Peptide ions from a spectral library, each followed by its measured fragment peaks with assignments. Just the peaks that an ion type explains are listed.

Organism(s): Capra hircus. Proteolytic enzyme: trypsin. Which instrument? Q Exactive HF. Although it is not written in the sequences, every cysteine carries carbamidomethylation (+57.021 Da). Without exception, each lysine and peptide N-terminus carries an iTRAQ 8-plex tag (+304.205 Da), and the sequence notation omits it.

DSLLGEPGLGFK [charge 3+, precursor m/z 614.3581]
- 102.055 [282] imm. E
- 305.210 [326] cleaved tag
- 420.238 [373] b1
- 451.316 [999] y1
- 507.264 [511] b2
- 592.361 [257] a3
- 620.352 [487] b3
- 655.397 [296] y3
- 733.446 [193] b4
- 790.456 [244] b5
- 825.517 [200] y5
- 919.513 [224] b6
Assignment confidence: 99%

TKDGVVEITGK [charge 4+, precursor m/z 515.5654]
- 102.055 [295] imm. E
- 215.139 [82] int. IT
- 229.117 [63] int. VE
- 305.210 [268] cleaved tag
- 419.781 [125] b2 2+
- 451.314 [260] y1
- 477.295 [570] b3 2+
- 505.805 [999] b4 2+
- 508.337 [733] y2
- 546.335 [53] b5-H2O 2+
- 555.339 [838] b5 2+
- 604.875 [335] b6 2+
- 609.385 [458] y3
- 669.396 [289] b7 2+
- 722.464 [75] y4
Assignment confidence: 99%